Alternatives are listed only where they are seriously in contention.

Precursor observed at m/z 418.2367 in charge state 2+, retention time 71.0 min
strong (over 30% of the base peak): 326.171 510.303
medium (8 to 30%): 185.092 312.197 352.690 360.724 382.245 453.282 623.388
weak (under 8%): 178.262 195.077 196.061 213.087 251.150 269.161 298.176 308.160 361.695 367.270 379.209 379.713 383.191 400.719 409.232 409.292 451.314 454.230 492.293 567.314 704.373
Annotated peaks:
185.09: a2
195.08: b2-H2O
213.09: b2
251.15: y2-H2O
269.16: y2
298.18: a3
308.16: b3-H2O
312.20: y6++
326.17: b3
352.69: b7++
360.72: y7++
379.21: int(GAIH)
382.25: y3
383.19: b4
409.23: precursor-H2O++
453.28: y4
454.23: b5
510.30: y5
567.31: b6
623.39: y6
704.37: b7
Potential peptides: {"DPLGAIHL": 0.99}
Precursor mass error: -1.3 ppm | Backbone bonds with an ion: 7 of 7 | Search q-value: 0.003 | Source protein: Pleckstrin (PLEK, P08567) | Position in protein: 285-292 | Organism: Homo sapiens | Neutral mass: 834.459 Da | Order not shown by the fragments: none

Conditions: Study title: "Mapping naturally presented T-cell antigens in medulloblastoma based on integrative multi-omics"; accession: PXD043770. Sample origin: Homo sapiens. The samples were not digested with a protease. The fragmentation method was CID, and the measurements were made on Orbitrap Fusion Lumos.